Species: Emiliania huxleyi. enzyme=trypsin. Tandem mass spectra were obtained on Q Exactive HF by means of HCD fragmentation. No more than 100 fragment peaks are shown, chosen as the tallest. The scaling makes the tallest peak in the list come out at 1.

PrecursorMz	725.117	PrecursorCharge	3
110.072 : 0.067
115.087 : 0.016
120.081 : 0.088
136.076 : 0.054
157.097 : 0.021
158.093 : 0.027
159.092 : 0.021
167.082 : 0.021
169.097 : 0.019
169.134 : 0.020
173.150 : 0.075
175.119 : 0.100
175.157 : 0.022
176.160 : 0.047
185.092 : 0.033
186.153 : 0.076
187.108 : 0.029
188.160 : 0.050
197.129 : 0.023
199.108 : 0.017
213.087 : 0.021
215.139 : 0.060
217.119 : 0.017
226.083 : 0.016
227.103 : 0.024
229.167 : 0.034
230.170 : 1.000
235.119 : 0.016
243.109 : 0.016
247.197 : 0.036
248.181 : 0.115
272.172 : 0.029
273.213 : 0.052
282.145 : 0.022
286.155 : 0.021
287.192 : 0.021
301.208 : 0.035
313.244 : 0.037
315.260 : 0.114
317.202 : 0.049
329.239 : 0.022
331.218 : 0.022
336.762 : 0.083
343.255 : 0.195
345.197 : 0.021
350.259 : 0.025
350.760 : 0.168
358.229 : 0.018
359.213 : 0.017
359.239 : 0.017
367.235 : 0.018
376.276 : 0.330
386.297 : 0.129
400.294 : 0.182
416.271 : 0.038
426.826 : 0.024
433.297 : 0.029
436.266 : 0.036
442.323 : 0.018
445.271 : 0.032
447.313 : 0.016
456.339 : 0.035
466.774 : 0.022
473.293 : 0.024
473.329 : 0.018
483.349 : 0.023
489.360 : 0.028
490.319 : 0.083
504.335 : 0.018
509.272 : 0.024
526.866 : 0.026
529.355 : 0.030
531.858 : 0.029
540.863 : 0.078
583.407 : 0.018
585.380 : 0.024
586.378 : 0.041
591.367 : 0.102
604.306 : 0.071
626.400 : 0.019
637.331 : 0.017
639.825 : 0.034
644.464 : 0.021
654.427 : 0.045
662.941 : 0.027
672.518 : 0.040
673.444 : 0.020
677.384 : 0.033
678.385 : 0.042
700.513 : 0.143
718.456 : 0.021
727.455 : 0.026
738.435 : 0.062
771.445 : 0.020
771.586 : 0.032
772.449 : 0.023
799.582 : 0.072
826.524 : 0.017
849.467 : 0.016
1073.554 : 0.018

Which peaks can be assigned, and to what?
y1 +K[TMT6plex] at 376.276 | y2 +N at 490.319 | y3 +T at 591.367 | y4 +F at 738.435 | b1 +[TMT6plex]-L at 343.255 | b2 +K[TMT6plex] at 700.513 | b2++ at 350.760 | b3 +V at 799.582 | b3++ at 400.294 | b6++ +PPS at 540.863 | b8++ +IN at 654.427 | b9++ +Q at 718.456 | y2-NH3 at 473.293 | y5-NH3 at 849.467 | b6-H2O++ at 531.858 | a1 at 315.260 | a2 at 672.518 | a3 at 771.586 | int. PPS at 282.145 | int. PPSIN at 509.272 | int. PPSINQ at 637.331 | imm. F at 120.081 | cleaved tag at 230.170

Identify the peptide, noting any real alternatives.
* [TMT6plex]-LK[TMT6plex]VPPSINQFTNK[TMT6plex]: 99%

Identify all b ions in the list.
b1, b2, b3, b6, b8 and b9.

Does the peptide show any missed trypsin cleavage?
1, on the C-terminal side of K2.

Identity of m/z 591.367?
That peak, m/z 591.367, is y3: the last 3 residues (TNK), charge 1+.